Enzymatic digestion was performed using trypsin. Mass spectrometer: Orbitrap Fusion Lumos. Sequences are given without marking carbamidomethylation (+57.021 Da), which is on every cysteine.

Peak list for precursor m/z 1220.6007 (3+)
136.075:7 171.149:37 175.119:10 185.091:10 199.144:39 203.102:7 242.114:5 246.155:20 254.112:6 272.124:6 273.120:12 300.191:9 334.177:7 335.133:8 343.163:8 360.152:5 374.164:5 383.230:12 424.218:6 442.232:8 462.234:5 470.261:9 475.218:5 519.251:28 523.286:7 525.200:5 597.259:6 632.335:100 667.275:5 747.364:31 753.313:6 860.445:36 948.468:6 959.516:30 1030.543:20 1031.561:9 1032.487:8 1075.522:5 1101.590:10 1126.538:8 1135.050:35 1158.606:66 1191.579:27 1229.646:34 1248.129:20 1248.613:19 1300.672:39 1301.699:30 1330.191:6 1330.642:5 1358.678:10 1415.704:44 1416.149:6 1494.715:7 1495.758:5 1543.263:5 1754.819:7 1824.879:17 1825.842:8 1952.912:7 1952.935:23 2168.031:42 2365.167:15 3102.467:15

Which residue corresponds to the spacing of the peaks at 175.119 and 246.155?
The gap amounts to 71.036; the matching residue is alanine (A) at residue mass 71.037.

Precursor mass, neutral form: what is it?
Take the m/z, subtract 1.00728, multiply what remains by 3, and you get 3658.780 Da.

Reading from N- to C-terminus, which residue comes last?
Arginine (R)

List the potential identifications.
VVTTSANSANGYILTSQGAAGGSHDAAGAAVLDLGSEAR, probability 99%

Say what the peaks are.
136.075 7 Imm-Y
171.149 37 a2
175.119 10 y1
185.091 10 internal-TT-18
199.144 39 b2
203.102 7 internal-TT
242.114 5 unassigned
246.155 20 y2
254.112 6 unassigned
272.124 6 unassigned
273.120 12 internal-SAN
300.191 9 b3
334.177 7 internal-GYI
335.133 8 internal-NGY
343.163 8 unassigned
360.152 5 internal-SANS
374.164 5 internal-TSAN
383.230 12 b4-18
424.218 6 unassigned
442.232 8 unassigned
462.234 5 y4
470.261 9 b5-18
475.218 5 unassigned
519.251 28 y5
523.286 7 unassigned
525.200 5 unassigned
597.259 6 unassigned
632.335 100 y6
667.275 5 unassigned
747.364 31 y7
753.313 6 unassigned
860.445 36 y8
948.468 6 y21^2+
959.516 30 y9
1030.543 20 y10
1031.561 9 unassigned
1032.487 8 y23-17^2+
1075.522 5 y24-18^2+
1101.590 10 y11
1126.538 8 y25-17^2+
1135.050 35 y25^2+
1158.606 66 y12
1191.579 27 y26^2+
1229.646 34 y13
1248.129 20 y27^2+
1248.613 19 unassigned
1300.672 39 y14
1301.699 30 unassigned
1330.191 6 unassigned
1330.642 5 unassigned
1358.678 10 unassigned
1415.704 44 y15
1416.149 6 unassigned
1494.715 7 unassigned
1495.758 5 unassigned
1543.263 5 unassigned
1754.819 7 unassigned
1824.879 17 y20
1825.842 8 unassigned
1952.912 7 unassigned
1952.935 23 y22
2168.031 42 y24
2365.167 15 y26-17
3102.467 15 unassigned

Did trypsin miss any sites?
It has none.

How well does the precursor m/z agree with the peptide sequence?
Using the theoretical m/z of 1220.6014, one obtains an error of -0.6 ppm.